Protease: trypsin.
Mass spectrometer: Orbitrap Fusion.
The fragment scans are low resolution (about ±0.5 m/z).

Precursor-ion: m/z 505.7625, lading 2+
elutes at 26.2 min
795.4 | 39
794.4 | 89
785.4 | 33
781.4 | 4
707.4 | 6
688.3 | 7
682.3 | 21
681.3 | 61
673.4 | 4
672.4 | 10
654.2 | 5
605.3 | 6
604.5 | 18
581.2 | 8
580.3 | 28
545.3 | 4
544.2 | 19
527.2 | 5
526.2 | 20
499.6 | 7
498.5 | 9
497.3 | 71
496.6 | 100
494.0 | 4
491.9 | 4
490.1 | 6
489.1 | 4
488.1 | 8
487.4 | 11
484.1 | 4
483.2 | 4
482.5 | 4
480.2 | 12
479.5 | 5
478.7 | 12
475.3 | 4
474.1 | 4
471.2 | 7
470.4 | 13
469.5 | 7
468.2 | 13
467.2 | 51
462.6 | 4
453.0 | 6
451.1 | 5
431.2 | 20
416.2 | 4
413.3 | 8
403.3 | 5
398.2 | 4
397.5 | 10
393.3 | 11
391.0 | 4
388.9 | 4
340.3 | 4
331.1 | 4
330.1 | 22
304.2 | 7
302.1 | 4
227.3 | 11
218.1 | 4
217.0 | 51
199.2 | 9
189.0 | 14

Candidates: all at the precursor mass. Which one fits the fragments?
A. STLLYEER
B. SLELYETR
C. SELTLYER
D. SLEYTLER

Final answer: C, SELTLYER.

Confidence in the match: 99%
Ions assigned: prec-H2O++ (496.6), y6 (794.4), y5 (681.3), b2 (217.0), y3 (467.2), y6 isotope (795.4), y4 (580.3), b3 (330.1), y5 isotope (682.3), b4 (431.2), b5-H2O (526.2), b5 (544.2), a2 (189.0), y3 isotope (468.2), b2-H2O (199.2), y4 isotope (581.2), y2 (304.2), b6 (707.4), b5-H2O isotope (527.2), b5 isotope (545.3), a3 (302.1)